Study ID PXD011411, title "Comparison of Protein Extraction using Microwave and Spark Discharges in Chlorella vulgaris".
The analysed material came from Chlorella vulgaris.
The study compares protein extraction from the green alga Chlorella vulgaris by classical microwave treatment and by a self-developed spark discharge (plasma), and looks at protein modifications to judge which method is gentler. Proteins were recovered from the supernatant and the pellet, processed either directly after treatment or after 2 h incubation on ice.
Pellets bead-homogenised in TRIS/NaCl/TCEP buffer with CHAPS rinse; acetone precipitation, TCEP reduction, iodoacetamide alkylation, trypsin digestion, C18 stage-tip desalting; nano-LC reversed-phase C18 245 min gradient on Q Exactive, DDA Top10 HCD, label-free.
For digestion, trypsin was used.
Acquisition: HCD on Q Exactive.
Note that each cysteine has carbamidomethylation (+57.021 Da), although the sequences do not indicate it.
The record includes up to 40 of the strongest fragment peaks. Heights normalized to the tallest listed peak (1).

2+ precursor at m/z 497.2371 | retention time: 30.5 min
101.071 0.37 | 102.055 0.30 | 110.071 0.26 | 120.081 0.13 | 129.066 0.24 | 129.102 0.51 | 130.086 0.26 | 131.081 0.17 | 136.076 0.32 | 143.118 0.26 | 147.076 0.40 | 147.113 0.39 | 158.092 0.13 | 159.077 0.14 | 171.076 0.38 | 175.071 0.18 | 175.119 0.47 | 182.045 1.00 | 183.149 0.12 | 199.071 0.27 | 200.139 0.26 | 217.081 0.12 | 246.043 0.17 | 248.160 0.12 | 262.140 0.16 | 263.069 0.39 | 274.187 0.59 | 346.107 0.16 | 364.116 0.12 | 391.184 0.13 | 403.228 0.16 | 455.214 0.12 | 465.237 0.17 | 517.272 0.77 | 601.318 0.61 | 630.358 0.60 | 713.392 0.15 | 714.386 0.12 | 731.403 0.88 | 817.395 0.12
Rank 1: DM[Oxidation]TLNEVR
Estimated confidence: 99%
PTMs: oxidation on M2; Chemical formula: C39H68N12O16S; Theoretical neutral mass: 992.4597 Da; Cleavages seen: 6 of 7; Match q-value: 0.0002; From protein: Ycf3-interacting protein 1, chloroplastic (D9Q98_005794, A0A9D4TMJ5); Residues the ladder does not order: D1-M2
Peak labels: y6 = 731.403 | y4 = 517.272 | y5 = 630.358 | y2 = 274.187 | y1 = 175.119 | b2 = 263.069 | E immonium = 102.055 | b2-64 = 199.071 | precursor-64(2+) = 465.237 | b3-18 = 346.107 | y3 = 403.228 | y6-18 = 713.392 | y1-17 = 158.092 | b3 = 364.116